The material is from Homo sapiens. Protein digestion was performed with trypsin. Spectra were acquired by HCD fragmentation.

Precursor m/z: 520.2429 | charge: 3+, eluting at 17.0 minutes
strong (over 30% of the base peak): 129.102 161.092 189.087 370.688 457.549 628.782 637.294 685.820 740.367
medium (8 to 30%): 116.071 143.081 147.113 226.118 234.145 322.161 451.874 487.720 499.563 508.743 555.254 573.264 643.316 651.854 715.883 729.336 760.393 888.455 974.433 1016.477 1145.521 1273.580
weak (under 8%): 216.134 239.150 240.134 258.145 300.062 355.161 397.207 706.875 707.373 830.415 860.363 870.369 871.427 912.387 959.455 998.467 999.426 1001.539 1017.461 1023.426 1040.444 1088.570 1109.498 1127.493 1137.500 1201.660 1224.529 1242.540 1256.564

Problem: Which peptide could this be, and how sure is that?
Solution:
1) TSPQEGERYNYSK (very high, 99%)

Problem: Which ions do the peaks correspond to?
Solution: 129.102: y1-H2O | 147.113: y1 | 161.092: a2 | 189.087: b2 | 216.134: y2-H2O | 226.118: internal PQ | 234.145: y2 | 258.145: a3 | 355.161: internal PQE | 397.207: y3 | 457.549: y11 3+ | 508.743: y8 2+ | 573.264: y9 2+ | 628.782: y10-NH3 2+ | 637.294: y10 2+ | 685.820: y11 2+ | 729.336: y12 2+ | 830.415: y6 | 959.455: y7 | 998.467: y8-H2O | 1016.477: y8 | 1145.521: y9 | 1256.564: y10-NH3 | 1273.580: y10